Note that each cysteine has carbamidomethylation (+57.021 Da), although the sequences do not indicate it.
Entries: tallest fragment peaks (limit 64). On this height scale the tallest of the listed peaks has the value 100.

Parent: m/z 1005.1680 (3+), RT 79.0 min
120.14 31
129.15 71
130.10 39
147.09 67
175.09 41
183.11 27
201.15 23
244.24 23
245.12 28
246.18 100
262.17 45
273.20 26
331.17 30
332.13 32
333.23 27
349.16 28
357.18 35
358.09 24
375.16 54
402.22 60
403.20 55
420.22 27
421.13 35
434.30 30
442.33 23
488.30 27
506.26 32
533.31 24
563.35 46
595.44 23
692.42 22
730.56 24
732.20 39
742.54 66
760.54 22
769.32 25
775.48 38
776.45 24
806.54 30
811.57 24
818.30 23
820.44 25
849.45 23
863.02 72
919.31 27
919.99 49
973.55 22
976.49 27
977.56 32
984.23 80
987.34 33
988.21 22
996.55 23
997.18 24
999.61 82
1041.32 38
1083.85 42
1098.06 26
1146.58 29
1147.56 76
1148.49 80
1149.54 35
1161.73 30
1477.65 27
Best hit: [Delta:H(2)C(2)]-RAVIESENSAERDQLLENLQEGMEVK, 50%
Annotation:
  147.09 y1
  246.18 y2
  375.16 y3
  506.26 y4
  563.35 y5
  692.42 y6
  820.44 y7
  183.11 b1
  595.44 b5
  811.57 b7
  742.54 b13 2+
  806.54 b14 2+
  863.02 b15 2+
  919.31 b16 2+
  984.23 b17 2+
  1041.32 b18 2+
  1098.06 b19 2+
  732.20 b19 3+
  1161.73 b20 2+
  129.15 y1-H2O
  488.30 y4-H2O

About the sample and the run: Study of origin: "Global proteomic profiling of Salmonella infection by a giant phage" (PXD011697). This sample is of Salmonella phage SPN3US origin. Experimental condition: material: cells; medium: M9CA medium with glucose. Digestion enzyme: trypsin. Instrument used: Orbitrap Fusion Lumos. Fragment masses are of low resolution, good to about 0.5 m/z.